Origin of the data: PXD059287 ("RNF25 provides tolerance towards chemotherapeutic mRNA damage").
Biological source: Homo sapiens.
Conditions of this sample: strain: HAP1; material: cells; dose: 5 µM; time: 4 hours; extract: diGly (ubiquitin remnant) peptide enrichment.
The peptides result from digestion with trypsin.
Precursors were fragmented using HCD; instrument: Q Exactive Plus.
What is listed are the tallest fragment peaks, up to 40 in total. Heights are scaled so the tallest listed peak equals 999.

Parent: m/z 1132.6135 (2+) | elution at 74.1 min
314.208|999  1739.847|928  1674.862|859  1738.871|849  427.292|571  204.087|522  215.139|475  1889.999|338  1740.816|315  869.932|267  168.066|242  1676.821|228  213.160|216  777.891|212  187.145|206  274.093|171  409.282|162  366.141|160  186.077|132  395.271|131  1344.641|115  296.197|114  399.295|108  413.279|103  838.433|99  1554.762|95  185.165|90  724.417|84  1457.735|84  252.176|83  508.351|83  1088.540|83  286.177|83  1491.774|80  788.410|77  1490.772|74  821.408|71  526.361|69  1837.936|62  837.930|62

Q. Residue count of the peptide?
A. A total of 20 residues.

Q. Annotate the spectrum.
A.
252.18 y2
788.41 y6
1344.64 y11
1457.74 y12
1554.76 y13
777.89 y13++
821.41 y14++
1738.87 y15
869.93 y15++
1837.94 y16
215.14 b2
314.21 b3
427.29 b4
526.36 b5
1490.77 y13-CH4SO
1674.86 y15-CH4SO
837.93 y15-CH4SO++
296.20 b3-H2O
409.28 b4-H2O
508.35 b5-H2O
187.15 a2
399.30 a4
185.17 internal-IV-CO
213.16 internal-IV
838.43 y15-CH4SO++ isotope
1491.77 y13-CH4SO isotope

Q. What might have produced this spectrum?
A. TIVLVPSPLGQQQDM(ox)IFEAR(+6)
Assignment confidence: near certain, 99%
Not ruled out: none close

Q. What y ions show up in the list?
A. y2, y6, y11, y12, y13, y14, y15 and y16.

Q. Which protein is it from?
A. Sperm-associated antigen 5 (SPAG5, Q96R06), residues 129 to 148.